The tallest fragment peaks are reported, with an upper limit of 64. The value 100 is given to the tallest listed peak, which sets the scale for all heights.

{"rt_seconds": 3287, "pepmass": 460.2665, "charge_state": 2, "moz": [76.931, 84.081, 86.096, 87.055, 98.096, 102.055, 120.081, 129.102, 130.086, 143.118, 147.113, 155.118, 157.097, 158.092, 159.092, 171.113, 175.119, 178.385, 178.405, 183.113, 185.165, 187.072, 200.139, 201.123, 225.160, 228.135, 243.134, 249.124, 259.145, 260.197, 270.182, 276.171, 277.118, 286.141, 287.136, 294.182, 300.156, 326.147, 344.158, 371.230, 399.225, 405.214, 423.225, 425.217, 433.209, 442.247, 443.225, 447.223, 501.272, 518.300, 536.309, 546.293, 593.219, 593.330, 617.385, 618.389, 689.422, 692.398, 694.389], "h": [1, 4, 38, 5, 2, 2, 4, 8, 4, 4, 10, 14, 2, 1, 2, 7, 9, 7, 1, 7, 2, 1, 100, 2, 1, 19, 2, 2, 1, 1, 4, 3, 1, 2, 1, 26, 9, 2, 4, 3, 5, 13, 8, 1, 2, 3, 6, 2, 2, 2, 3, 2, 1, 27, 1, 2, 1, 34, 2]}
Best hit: [+57.0215]-GLVGIEFK
Estimated probability: 0.70
Precursor neutral mass: 918.518 Da
Fragment annotation: 84.08 [immonium K-NH3], 86.10 [immonium L/I], 87.06 [a1], 102.06 [immonium E], 120.08 [immonium F], 129.10 [y1-H2O], 130.09 [y1-NH3], 143.12 [int(GI-CO)], 147.11 [y1], 157.10 [int(VG)], 171.11 [int(GI)], 200.14 [a2], 228.14 [b2], 243.13 [int(IE)], 249.12 [int(EF-CO)], 270.18 [int(LVG)], 276.17 [y2-H2O], 277.12 [int(EF)], 294.18 [y2], 300.16 [int(GIE)], 399.23 [int(VGIE)], 405.21 [y3-H2O], 423.23 [y3], 447.22 [int(GIEF)], 518.30 [y4-H2O], 536.31 [y4], 593.33 [y5], 692.40 [y6]

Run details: The sample originates from Homo sapiens. Paired proteomic study of facial skin from professional drivers, whose one side of the face receives more sun through the vehicle window than the other. Each participant gave one sample from each side of the face; this dataset is the validation cohort of seven bus drivers, compared to an earlier cohort measured on another instrument. Sample conditions: material: facial skin (microdermabrasion sample). Peptides were generated by digestion with trypsin. Instrument and fragmentation method: Orbitrap Fusion Lumos, HCD.